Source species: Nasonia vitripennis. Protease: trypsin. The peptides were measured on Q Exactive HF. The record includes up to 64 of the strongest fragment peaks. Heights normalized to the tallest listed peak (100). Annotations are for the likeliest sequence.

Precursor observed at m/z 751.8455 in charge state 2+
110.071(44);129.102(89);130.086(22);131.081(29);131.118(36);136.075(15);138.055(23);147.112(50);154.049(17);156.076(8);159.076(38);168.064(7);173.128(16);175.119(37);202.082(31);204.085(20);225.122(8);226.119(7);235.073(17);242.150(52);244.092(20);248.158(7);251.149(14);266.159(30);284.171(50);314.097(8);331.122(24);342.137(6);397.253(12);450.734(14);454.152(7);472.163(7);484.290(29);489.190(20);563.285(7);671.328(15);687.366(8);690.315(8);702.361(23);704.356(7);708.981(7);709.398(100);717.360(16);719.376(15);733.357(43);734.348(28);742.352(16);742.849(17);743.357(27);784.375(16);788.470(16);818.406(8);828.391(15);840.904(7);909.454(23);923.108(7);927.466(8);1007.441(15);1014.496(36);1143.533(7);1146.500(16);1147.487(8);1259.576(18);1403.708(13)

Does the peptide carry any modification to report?
The answer is yes: dioxidation on W7.

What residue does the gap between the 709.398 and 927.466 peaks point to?
The observed gap, 218.068, agrees with the residue mass of tryptophan (W) with dioxidation, 218.069.

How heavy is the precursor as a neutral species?
1501.676 Da, calculated as (m/z − 1.00728) × 2.

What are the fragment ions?
110.071 immonium H, 129.102 y1-H2O+, 130.086 y1-NH3+, 131.081 a2+, 147.112 y1+, 159.076 b2+, 266.159 y2-H2O+, 284.171 y2+, 331.122 int(SNE), 342.137 b4-H2O+, 397.253 y3+, 472.163 b5-NH3+, 484.290 y4+, 489.190 b5+, 709.398 y6+, 909.454 y7-H2O+, 927.466 y7+, 1014.496 y8+, 1143.533 y9+

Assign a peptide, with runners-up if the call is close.
SASNESW[+31.9898]PQSIHK
P(correct): 0.90

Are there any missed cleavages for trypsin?
No.

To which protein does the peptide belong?
Neurochondrin-like protein (103316962, A0A7M7M241), residues 237 to 249.

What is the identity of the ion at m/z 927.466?
Ion y7+ is the peak at m/z 927.466: the last 7 residues (WPQSIHK), charge 1+.